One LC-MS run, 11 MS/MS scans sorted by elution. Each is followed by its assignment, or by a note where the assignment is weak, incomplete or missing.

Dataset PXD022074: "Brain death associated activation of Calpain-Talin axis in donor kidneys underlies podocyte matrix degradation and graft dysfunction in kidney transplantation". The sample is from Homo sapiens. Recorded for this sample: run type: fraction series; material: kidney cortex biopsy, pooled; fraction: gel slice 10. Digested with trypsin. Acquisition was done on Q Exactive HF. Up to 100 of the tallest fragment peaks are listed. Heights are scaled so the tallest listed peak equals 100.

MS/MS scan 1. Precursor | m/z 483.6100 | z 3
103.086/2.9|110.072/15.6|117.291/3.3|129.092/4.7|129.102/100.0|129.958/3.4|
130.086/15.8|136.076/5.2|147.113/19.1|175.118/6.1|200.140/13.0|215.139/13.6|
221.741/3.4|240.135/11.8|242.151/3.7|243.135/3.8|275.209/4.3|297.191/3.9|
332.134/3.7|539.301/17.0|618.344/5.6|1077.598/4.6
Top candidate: none found

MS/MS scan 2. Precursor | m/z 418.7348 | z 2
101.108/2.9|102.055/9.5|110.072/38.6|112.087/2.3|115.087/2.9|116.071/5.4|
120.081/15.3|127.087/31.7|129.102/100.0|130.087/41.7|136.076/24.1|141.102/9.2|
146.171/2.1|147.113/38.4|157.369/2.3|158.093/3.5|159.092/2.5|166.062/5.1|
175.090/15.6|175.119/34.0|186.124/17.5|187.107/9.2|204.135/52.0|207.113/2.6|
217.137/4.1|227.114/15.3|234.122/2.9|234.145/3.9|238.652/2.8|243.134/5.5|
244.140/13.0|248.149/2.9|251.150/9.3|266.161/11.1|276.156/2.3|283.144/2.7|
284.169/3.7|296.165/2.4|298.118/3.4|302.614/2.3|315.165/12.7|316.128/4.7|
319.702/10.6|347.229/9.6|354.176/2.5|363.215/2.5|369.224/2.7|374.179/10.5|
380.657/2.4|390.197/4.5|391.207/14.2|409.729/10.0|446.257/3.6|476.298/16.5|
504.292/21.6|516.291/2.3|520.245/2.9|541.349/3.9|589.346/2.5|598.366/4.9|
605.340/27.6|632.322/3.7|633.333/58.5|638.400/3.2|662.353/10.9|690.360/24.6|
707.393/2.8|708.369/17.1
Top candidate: SRFLEGK 65%
Peak identities: 147.113 (y1), 204.135 (y2), 446.257 (y4), 244.140 (b2), 391.207 (b3), 504.292 (b4), 633.333 (b5), 690.360 (b6), 129.102 (y1-H2O), 130.087 (y1-NH3), 186.124 (y2-H2O), 187.107 (y2-NH3), 315.165 (y3-H2O), 227.114 (b2-NH3), 374.179 (b3-NH3), 363.215 (a3), 476.298 (a4), 605.340 (a5), 409.729 (precursor-H2O(2+)), 243.134 (internal-LE), 101.108 (imm(K)), 102.055 (imm(E)), 112.087 (imm(R-NH3)), 120.081 (imm(F))

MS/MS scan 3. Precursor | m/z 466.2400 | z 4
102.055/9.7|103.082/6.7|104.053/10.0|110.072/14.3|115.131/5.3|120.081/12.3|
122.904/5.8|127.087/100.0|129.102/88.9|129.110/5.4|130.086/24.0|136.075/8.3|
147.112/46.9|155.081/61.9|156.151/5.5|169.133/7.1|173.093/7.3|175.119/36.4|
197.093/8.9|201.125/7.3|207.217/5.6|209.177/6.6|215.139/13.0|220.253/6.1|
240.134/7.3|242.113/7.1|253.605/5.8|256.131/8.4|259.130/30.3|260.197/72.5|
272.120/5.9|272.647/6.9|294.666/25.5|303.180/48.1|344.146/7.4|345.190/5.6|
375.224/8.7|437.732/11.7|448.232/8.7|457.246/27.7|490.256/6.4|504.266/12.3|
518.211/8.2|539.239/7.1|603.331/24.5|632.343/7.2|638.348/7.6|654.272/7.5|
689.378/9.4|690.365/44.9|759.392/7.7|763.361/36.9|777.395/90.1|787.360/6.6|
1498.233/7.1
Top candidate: no reliable match

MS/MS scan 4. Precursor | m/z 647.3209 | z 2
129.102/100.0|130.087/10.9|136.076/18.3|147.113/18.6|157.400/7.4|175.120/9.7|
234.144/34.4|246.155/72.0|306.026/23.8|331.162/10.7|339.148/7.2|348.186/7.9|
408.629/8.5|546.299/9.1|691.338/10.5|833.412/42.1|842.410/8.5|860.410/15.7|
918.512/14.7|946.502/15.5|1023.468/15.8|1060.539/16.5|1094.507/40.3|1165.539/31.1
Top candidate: none found

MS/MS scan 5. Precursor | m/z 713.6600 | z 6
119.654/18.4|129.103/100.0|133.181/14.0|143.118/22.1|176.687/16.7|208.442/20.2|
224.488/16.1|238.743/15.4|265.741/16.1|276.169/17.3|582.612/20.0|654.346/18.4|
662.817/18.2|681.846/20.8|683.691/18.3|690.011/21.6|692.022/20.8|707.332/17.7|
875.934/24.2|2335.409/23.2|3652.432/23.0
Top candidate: unassigned

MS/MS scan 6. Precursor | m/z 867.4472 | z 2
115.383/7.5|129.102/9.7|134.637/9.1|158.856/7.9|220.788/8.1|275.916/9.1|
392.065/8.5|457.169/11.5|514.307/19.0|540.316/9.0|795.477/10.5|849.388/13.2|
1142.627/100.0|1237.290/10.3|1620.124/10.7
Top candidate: SSSSSGVPYSPAIPNKR 60%
Peak identities: 514.307 (y4), 795.477 (y7), 1142.627 (y10)

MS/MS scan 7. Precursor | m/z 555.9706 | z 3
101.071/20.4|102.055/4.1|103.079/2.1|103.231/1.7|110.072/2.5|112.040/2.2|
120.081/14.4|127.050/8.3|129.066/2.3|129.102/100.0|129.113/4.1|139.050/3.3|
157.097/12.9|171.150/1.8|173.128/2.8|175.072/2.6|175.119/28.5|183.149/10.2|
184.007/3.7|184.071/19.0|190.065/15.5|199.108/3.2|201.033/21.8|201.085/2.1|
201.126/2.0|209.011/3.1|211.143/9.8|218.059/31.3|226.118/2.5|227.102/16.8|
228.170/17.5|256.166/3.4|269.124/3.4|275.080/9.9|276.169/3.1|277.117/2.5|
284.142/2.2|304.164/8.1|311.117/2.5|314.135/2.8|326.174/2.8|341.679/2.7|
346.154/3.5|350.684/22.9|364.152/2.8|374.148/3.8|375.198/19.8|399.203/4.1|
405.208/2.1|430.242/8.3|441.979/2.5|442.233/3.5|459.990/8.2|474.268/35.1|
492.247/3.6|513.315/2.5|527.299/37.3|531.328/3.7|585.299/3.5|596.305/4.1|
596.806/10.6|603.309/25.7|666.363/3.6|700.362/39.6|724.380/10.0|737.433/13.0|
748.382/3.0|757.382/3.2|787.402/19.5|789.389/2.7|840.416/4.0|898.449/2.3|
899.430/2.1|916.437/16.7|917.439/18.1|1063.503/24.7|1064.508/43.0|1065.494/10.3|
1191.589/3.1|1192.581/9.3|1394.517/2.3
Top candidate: SSTKPAAGGTAPLPPWK 70%
Peak identities: 430.242 (y3), 527.299 (y4), 737.433 (y6), 175.072 (b2), 700.362 (b8), 350.684 (b8(2+)), 757.382 (b9), 129.102 (y1-H2O), 341.679 (b8-H2O(2+)), 840.416 (b10-H2O)

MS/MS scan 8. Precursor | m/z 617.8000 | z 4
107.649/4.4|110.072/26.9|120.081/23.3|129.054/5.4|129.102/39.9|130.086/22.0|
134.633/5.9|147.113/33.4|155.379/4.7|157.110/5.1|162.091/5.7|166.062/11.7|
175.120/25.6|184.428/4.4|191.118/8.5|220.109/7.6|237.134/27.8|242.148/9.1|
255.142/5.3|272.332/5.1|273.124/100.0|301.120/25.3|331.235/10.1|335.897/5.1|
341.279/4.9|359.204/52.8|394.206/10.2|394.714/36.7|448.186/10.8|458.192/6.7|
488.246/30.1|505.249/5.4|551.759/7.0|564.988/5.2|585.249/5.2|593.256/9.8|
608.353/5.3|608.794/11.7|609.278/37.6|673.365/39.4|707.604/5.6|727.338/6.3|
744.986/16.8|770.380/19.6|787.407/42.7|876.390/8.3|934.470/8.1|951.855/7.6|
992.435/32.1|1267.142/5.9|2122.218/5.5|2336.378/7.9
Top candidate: no reliable match

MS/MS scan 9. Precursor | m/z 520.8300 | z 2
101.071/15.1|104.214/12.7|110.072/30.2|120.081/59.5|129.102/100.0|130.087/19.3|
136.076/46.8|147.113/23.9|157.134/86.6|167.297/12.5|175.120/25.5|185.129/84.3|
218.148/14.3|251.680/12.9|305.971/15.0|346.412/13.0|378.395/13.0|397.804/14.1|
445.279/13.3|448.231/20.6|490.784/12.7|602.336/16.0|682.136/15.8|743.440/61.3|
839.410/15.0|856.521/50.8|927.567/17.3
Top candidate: LALGQINIAK 90%
Peak identities: 147.113 (y1), 218.148 (y2), 445.279 (y4), 743.440 (y7), 856.521 (y8), 927.567 (y9), 185.129 (b2), 129.102 (y1-H2O), 130.087 (y1-NH3), 157.134 (a2), 101.071 (imm(Q))

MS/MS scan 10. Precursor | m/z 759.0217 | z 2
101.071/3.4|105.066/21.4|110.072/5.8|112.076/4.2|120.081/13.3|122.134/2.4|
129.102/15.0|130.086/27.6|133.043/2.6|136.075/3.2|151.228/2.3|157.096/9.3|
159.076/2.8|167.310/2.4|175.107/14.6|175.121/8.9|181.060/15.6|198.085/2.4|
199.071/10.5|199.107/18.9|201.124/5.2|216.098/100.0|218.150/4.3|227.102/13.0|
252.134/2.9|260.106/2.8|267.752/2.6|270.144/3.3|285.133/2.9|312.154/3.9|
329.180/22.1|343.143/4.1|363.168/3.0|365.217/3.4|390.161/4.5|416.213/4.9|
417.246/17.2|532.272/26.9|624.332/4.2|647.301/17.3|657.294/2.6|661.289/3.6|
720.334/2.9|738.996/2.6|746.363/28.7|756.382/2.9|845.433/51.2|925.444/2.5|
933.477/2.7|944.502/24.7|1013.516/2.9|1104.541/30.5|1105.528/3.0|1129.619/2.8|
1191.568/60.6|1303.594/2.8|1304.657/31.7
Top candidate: unassigned

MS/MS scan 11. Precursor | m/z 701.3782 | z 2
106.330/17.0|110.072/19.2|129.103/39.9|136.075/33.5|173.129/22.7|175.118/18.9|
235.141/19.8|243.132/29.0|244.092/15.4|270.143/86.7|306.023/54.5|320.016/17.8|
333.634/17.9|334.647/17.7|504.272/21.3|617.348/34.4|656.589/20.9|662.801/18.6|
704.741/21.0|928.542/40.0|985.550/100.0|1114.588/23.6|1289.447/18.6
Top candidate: SSLEGPTILDIEK 90%
Peak identities: 504.272 (y4), 617.348 (y5), 928.542 (y8), 985.550 (y9), 1114.588 (y10), 129.103 (y1-H2O), 270.143 (b3-H2O), 243.132 (internal-LE)